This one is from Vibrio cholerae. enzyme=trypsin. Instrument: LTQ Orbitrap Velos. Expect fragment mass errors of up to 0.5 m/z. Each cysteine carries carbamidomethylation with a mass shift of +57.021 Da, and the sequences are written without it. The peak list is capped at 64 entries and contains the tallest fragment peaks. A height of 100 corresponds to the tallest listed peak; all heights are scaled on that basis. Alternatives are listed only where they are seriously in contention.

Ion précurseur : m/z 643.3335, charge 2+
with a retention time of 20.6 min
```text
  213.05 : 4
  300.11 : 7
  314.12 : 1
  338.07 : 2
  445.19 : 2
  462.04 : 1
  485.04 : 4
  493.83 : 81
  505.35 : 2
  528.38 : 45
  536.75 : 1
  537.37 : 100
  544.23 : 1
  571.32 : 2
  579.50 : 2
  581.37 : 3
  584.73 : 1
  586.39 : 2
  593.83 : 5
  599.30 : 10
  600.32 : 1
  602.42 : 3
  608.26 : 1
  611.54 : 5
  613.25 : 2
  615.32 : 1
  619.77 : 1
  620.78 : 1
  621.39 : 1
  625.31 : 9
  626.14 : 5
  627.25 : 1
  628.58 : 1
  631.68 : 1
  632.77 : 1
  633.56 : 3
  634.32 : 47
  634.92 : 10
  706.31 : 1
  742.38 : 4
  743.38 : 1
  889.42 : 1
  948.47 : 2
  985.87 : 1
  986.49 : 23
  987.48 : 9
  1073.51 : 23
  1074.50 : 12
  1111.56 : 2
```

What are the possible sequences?
VLSPM[Oxidation]VGTFYR 99%

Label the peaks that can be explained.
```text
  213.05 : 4 b2
  300.11 : 7 b3
  314.12 : 1 unassigned
  338.07 : 2 y2
  445.19 : 2 unassigned
  462.04 : 1 unassigned
  485.04 : 4 unassigned
  493.83 : 81 y8(2+)
  505.35 : 2 unassigned
  528.38 : 45 y9-H2O(2+)
  536.75 : 1 unassigned
  537.37 : 100 y9(2+)
  544.23 : 1 unassigned
  571.32 : 2 unassigned
  579.50 : 2 unassigned
  581.37 : 3 unassigned
  584.73 : 1 unassigned
  586.39 : 2 y4
  593.83 : 5 y10(2+)
  599.30 : 10 unassigned
  600.32 : 1 unassigned
  602.42 : 3 unassigned
  608.26 : 1 unassigned
  611.54 : 5 unassigned
  613.25 : 2 unassigned
  615.32 : 1 unassigned
  619.77 : 1 unassigned
  620.78 : 1 unassigned
  621.39 : 1 unassigned
  625.31 : 9 b6-H2O or y5-H2O
  626.14 : 5 unassigned
  627.25 : 1 unassigned
  628.58 : 1 unassigned
  631.68 : 1 unassigned
  632.77 : 1 unassigned
  633.56 : 3 unassigned
  634.32 : 47 p-H2O(2+)
  634.92 : 10 unassigned
  706.31 : 1 unassigned
  742.38 : 4 y6
  743.38 : 1 y6 13C
  889.42 : 1 unassigned
  948.47 : 2 unassigned
  985.87 : 1 unassigned
  986.49 : 23 y8
  987.48 : 9 y8 13C
  1073.51 : 23 y9
  1074.50 : 12 y9 13C
  1111.56 : 2 unassigned
```

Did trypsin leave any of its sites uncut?
Missed sites: 0.

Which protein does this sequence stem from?
Biotin carboxyl carrier protein of acetyl-CoA carboxylase (accB, A0A086SMN1), residues 80 to 90 (shared; other genes: 1).

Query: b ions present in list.
b2 and b3.